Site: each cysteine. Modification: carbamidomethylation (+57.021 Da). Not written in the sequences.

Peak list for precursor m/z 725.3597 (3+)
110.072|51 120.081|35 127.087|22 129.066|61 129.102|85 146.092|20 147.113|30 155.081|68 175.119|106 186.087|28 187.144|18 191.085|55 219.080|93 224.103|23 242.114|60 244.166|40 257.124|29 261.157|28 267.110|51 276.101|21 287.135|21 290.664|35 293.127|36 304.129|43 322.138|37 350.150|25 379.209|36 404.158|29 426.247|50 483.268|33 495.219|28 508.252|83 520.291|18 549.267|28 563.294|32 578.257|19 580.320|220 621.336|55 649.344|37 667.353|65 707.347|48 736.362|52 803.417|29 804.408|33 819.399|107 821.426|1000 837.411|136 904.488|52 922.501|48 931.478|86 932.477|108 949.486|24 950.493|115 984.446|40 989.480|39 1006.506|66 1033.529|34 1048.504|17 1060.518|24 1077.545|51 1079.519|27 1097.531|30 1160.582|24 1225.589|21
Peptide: LQHEIDTIM[+15.9949]AGQPGSPGPGPR (very strong)
Molecular formula: C92H148N28O31S
Monoisotopic mass: 2173.0586 Da
Mass error: -0.6 ppm
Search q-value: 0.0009
Protein: Uncharacterized protein LOC118276831 isoform X1 (LOC118276831, A0A9R0E061)
Organism: Spodoptera frugiperda
Observed mass: 2173.057 Da
Fragment matches: 110.072 -> H immonium | 127.087 -> PG-CO internal | 129.066 -> AG internal | 155.081 -> PG internal | 175.119 -> y_1 | 186.087 -> GQ internal | 191.085 -> M[+15.9949]A-CO internal | 219.080 -> M[+15.9949]A internal | 224.103 -> PGS-H2O internal | 242.114 -> PGS internal | 257.124 -> AGQ internal | 267.110 -> HE internal | 276.101 -> M[+15.9949]AG internal | 290.664 -> y_6(2+) | 379.209 -> b_3 | 404.158 -> M[+15.9949]AGQ internal | 426.247 -> y_4 | 483.268 -> y_5 | 495.219 -> HEID internal | 508.252 -> b_4 | 549.267 -> b_9(2+) | 563.294 -> y_6-NH3 | 580.320 -> y_6 | 621.336 -> b_5 | 649.344 -> y_7-H2O | 667.353 -> y_7 | 707.347 -> y_8-NH3 | 736.362 -> b_6 | 803.417 -> y_9-H2O | 819.399 -> b_7-H2O | 821.426 -> y_9 | 837.411 -> b_7 | 922.501 -> a_8 | 931.478 -> y_10-H2O | 932.477 -> b_8-H2O | 949.486 -> y_10 | 950.493 -> b_8 | 989.480 -> y_11-NH3 | 1006.506 -> y_11 | 1033.529 -> b_9-CH4SO | 1060.518 -> y_12-NH3 | 1077.545 -> y_12 | 1079.519 -> b_9-H2O | 1097.531 -> b_9 | 1160.582 -> y_13-CH4SO | 1225.589 -> b_11

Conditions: Organisms in this study: Spodoptera frugiperda and Trichoplusia ni. Recorded for this sample: strain: Sf21; material: cells; extract: tryptic peptides, high pH reversed-phase prefractionated; method: MaxQuant Andromeda peak list, HCD FTMS. The protein sample was treated with trypsin for digestion. Where isotope peaks gave a fragment's charge, it was converted to its singly charged m/z.